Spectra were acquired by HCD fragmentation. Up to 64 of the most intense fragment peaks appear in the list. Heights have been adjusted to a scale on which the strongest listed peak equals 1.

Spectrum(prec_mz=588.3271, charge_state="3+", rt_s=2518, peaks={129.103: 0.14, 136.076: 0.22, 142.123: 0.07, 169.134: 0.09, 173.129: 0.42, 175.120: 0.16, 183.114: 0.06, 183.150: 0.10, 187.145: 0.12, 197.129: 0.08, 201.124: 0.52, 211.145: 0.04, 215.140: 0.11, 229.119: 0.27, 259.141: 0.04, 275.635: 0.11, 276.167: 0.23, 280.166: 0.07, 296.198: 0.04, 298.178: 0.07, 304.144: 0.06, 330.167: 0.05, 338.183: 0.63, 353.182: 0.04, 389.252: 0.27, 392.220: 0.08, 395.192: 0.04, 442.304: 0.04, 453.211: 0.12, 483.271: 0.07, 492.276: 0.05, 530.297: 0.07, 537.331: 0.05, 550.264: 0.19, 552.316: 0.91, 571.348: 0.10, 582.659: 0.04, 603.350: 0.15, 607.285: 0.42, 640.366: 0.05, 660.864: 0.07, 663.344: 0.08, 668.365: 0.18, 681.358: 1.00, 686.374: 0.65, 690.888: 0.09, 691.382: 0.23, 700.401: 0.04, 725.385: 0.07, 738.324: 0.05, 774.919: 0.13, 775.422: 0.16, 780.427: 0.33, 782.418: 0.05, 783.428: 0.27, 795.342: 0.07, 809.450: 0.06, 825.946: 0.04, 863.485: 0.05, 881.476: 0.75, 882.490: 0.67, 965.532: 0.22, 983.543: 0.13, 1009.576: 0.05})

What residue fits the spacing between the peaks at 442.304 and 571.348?
Measured gap 129.044 versus residue mass 129.043: a match to glutamate (E).

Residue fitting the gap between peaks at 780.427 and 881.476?
gap=101.049; residue=threonine (T); residue mass=101.048

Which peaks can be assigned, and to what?
* 175.120 = y(1) +R
* 276.167 = y(2) +T
* 389.252 = y(3) +I
* 552.316 = y(4) +Y
* 681.358 = y(5) +E
* 780.427 = y(6) +V
* 881.476 = y(7) +T
* 442.304 = b(4)
* 571.348 = b(5) +E
* 686.374 = b(6) +D
* 783.428 = b(7) +P
* 392.220 = b(7)^2
* 882.490 = b(8) +V
* 983.543 = b(9) +T
* 492.276 = b(9)^2
* 259.141 = y(2)-NH3
* 663.344 = y(5)-H2O
* 530.297 = y(9)-H2O^2
* 668.365 = b(6)-H2O
* 965.532 = b(9)-H2O
* 483.271 = b(9)-H2O^2
* 169.134 = PV-CO internal
* 173.129 = TV-CO internal
* 183.114 = TV-H2O internal
* 187.145 = LT-CO internal
* 197.129 = PV internal
* 201.124 = TV internal
* 215.140 = LT internal
* 229.119 = VE internal
* 280.166 = PVT-H2O internal
* 298.178 = PVT internal
* 330.167 = TVE internal
* 136.076 = imm Y

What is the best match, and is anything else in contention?
KLTVEDPVTVEYITR - very strong, 99%

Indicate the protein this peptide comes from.
Proteasome subunit alpha-type 8 (PSMA8, Q8TAA3), residues 103 to 117.

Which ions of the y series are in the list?
y1, y2, y3, y4, y5, y6 and y7.